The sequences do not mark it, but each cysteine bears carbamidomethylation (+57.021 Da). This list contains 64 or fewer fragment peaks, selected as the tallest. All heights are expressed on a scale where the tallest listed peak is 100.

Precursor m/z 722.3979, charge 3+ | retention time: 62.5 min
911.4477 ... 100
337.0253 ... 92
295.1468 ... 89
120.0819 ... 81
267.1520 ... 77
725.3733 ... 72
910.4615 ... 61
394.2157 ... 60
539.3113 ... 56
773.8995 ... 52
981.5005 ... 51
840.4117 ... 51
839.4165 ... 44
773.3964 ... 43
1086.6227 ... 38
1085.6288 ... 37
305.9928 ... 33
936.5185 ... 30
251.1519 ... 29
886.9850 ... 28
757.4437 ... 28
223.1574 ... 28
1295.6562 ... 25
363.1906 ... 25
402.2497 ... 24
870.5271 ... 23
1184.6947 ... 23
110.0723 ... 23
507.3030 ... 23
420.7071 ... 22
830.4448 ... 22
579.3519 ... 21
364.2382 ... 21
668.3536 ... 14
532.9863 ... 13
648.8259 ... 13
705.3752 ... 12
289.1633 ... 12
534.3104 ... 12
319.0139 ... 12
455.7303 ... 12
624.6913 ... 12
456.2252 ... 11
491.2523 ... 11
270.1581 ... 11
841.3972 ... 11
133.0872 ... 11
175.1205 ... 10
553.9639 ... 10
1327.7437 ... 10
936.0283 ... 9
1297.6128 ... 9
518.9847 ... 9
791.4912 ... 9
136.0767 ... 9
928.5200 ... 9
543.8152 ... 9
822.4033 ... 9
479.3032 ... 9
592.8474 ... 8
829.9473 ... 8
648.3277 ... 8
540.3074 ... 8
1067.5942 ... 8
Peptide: FFVLLHITNVAANGEHLNR - 99%
Modified residues: none; Elemental formula: C99H153N29O26; Theoretical neutral mass: 2164.1542 Da; From protein: DET1 homolog (DET1, Q7L5Y6); Location: 124-142; Protein's organism: Homo sapiens; Precursor neutral mass: 2164.172 Da; Stretches of unproven order: T8-N9
Assigned peaks:
175.1205: y1 +R
289.1633: y2 +N
402.2497: y3 +L
539.3113: y4 +H
270.1581: y4^2
668.3536: y5 +E
725.3733: y6 +G
363.1906: y6^2
839.4165: y7 +N
910.4615: y8 +A
455.7303: y8^2
981.5005: y9 +A
491.2523: y9^2
1295.6562: y12 +TNV
648.3277: y12^2
773.3964: y14^2 +HI
829.9473: y15^2 +L
936.0283: y17^2 +VL
295.1468: b2 +FF
394.2157: b3 +V
507.3030: b4 +L
757.4437: b6 +LH
870.5271: b7 +I
1085.6288: b9 +TN
1184.6947: b10 +V
592.8474: b10^2
822.4033: y7-NH3
1067.5942: b9-H2O
534.3104: b9-H2O^2
267.1520: a2
479.3032: a4
223.1574: int. LH-CO
251.1519: int. LH
364.2382: int. LLH
110.0723: imm(H)
120.0819: imm(F)
648.8259: y12^2 M+1
773.8995: y14^2 M+1
1086.6227: b9 M+1

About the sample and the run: The specimen is from Homo sapiens. Protein cleavage by trypsin. These are HCD spectra.